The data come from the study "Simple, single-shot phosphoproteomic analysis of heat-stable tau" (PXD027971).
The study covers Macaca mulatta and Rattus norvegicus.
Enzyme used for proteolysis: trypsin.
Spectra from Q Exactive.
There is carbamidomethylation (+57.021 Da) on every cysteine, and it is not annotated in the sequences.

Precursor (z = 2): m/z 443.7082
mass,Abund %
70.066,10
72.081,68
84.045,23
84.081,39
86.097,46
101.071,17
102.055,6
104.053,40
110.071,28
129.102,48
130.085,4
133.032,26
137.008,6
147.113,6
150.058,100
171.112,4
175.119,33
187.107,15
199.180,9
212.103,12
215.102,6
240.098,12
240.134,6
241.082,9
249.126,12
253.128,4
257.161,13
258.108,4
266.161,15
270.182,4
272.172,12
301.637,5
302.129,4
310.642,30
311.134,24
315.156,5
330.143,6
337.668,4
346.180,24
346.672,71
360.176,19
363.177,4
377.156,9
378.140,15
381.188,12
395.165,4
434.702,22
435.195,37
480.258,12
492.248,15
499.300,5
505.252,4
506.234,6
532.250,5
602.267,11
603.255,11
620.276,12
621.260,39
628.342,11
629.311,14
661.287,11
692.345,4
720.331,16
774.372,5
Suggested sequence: QEHKDVM
P(correct): 95%
Elemental formula: C36H59N11O13S; Theoretical neutral mass: 885.4015 Da; Mass error: +0.4 ppm; Bonds covered: 4 of 6; Observed mass: 885.402 Da; Order not fixed by the main ion series: Q1-E2, K4-D5
Peak annotations:
m/z 150.058: y1
m/z 249.126: y2
m/z 492.248: y4
m/z 629.311: y5
m/z 315.156: y5(2+)
m/z 258.108: b2
m/z 395.165: b3
m/z 240.098: b2-H2O
m/z 241.082: b2-NH3
m/z 377.156: b3-H2O
m/z 378.140: b3-NH3
m/z 505.252: b4-H2O
m/z 506.234: b4-NH3
m/z 253.128: b4-H2O(2+)
m/z 620.276: b5-H2O
m/z 621.260: b5-NH3
m/z 310.642: b5-H2O(2+)
m/z 311.134: b5-NH3(2+)
m/z 720.331: b6-NH3
m/z 360.176: b6-H2O(2+)
m/z 101.071: a1
m/z 434.702: precursor-H2O(2+)
m/z 435.195: precursor-NH3(2+)
m/z 187.107: internal-DV-CO
m/z 215.102: internal-DV
m/z 266.161: internal-HK
m/z 381.188: internal-HKD
m/z 480.258: internal-HKDV
m/z 72.081: immonium V
m/z 84.045: immonium E-H2O
m/z 84.081: immonium K-NH3
m/z 102.055: immonium E
m/z 104.053: immonium M
m/z 110.071: immonium H